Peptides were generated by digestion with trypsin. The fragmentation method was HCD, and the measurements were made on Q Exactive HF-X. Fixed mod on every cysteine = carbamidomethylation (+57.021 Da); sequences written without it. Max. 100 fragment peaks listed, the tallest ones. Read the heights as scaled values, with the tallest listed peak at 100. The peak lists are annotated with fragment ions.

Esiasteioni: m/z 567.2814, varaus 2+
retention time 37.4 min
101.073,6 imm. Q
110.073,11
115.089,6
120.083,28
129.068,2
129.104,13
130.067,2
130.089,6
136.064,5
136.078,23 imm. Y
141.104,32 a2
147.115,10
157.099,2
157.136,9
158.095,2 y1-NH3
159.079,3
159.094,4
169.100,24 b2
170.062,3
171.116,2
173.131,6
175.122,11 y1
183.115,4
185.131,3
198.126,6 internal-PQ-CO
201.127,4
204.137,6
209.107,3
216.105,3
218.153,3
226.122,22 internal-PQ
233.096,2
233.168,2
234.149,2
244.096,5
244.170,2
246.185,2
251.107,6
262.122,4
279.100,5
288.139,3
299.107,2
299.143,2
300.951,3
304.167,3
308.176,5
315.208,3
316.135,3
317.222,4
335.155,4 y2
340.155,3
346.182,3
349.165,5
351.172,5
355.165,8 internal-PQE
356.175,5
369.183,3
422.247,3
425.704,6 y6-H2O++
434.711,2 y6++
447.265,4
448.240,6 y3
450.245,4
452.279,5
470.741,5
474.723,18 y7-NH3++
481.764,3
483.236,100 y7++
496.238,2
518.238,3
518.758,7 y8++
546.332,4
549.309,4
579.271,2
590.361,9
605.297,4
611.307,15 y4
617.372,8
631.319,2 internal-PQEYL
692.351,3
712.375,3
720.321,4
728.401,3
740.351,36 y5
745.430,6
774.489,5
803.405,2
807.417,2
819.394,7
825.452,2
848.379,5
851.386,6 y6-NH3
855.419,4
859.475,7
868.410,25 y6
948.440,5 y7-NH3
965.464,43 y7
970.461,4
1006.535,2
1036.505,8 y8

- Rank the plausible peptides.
  PAPQEYLCR - near certain, 99%

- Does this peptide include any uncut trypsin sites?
  No, none.